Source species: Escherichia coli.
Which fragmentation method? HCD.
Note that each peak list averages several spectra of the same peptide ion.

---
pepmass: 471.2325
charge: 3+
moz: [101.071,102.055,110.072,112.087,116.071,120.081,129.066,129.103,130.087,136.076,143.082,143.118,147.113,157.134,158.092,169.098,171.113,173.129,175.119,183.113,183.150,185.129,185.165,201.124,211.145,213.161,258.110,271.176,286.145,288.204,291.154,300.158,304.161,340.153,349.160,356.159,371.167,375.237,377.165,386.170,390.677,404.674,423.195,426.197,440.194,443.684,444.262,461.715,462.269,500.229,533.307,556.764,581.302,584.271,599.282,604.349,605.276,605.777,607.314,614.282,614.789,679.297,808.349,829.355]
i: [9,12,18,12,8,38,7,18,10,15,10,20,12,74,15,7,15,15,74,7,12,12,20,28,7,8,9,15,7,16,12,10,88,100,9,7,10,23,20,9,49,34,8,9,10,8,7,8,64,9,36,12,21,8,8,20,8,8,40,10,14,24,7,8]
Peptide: AIDLIDEAASSIR, carrying a potassium ion in place of a proton (+37.956 Da) at an undetermined site
P(correct): 99%
Other contenders: -
Species: Escherichia coli
Ions assigned: a2 157.134; y1 175.119; y4 462.269; y5 533.307; b6 679.297; y3 375.237; y6 604.349; y2 288.204; y2-NH3 271.176; y1-NH3 158.092; y11²⁺ 13C 614.789; imm E 102.055; y10²⁺ 556.764; b2 185.129; imm R-NH3 112.087; b3 300.158; y11²⁺ 614.282; y9²⁺ 500.229; y11-NH3²⁺ 605.777; y8²⁺ 443.684; y11-H2O²⁺ 605.276; b7 808.349; y4-H2O 444.262